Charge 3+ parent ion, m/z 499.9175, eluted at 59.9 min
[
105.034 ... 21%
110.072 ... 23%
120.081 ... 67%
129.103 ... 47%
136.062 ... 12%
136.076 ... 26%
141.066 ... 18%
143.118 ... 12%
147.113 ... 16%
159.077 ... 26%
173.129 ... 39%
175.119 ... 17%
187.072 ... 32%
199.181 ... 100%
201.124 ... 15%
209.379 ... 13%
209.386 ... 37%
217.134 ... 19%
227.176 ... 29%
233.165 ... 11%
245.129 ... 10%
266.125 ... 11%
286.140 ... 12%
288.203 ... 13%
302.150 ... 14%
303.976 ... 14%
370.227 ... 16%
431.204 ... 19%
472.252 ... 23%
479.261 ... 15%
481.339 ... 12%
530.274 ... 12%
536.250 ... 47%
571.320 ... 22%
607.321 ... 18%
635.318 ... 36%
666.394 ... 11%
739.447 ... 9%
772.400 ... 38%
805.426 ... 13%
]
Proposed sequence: GEVYPFGIVGM[+15.9949]ANK 90%
Calculated mass: 1496.7334 Da
Explained intensity: 40%
Cleavages seen: 6 of 13
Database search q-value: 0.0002
Species: Mus musculus
Precursor neutral mass: 1496.731 Da
Labelled peaks: 147.113 is y1, 536.250 is y5, 635.318 is y6, 805.426 is y8, 187.072 is b2, 286.140 is b3, 129.103 is y1-H2O, 472.252 is y5-CH4SO, 571.320 is y6-CH4SO, 159.077 is a2, 302.150 is int(PFG), 120.081 is F immonium, 136.076 is Y immonium

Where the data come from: Sampled organism(s): Mus musculus. Recorded for this sample: material: brain hemisphere dissociated cells; genotype: wild type (R6/2 littermate); treatment: UV cross-linked (254 nm); extract: oligo(dT) pull-down of RNA-bound peptides; method: Q Exactive HF, C18 nanoLC, DDA. The sample was digested using trypsin. Spectra were acquired by HCD fragmentation.